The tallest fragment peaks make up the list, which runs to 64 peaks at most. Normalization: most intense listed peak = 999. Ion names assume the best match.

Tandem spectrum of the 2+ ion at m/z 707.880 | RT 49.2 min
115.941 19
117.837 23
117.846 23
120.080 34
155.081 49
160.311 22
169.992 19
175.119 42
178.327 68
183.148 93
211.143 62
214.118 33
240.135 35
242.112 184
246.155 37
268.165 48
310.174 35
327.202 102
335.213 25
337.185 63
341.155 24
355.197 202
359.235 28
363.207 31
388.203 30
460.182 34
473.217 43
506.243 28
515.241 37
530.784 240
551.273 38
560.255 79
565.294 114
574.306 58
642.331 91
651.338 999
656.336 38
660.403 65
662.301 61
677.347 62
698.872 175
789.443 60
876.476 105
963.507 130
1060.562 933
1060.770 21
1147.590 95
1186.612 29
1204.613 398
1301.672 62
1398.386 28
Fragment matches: {"y13(2+)": 651.338, "y10": 1060.562, "y12": 1204.613, "y10(2+)": 530.784, "b4": 355.197, "int. PGS": 242.112, "precursor-H2O(2+)": 698.872, "y9": 963.507, "y11-H2O(2+)": 565.294, "y8": 876.476, "a4": 327.202, "y11": 1147.590, "a2": 183.148, "y13-H2O(2+)": 642.331, "y6": 660.403, "b4-H2O": 337.185, "b2": 211.143, "y13": 1301.672, "y7": 789.443, "y11(2+)": 574.306, "int. PG": 155.081, "b3": 268.165, "y1": 175.119, "y2": 246.155, "y12-H2O": 1186.612, "y3": 359.235}
Best match: LPGSPSSESTLLAR - 99%
Elemental formula: C60H103N17O22
Share of listed intensity explained: 83%
Cleavages seen: 11 of 13
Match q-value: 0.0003
Protein match: BY PROTMAP: gi|472581761|gb|EMS19476.1| anucleate primary sterigmata protein b [Rhodosporidium toruloides NP11] gi|647402497|emb|CDR48730.1| RHTO0S20e00122g1_1 [Rhodosporidium toruloides] (FGENESH: predicted gene_15.2, A0A0K3CQX1)
Position in protein: 1069-1082
Precursor neutral mass: 1413.745 Da

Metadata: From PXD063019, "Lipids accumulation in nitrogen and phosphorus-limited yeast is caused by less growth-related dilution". The study covers Yarrowia lipolytica and Rhodotorula toruloides. Experimental condition: strain: IFO0880; material: cells; method: label-free data-dependent acquisition, Orbitrap Fusion Lumos. The proteins had been digested by trypsin. Fragmentation type: HCD.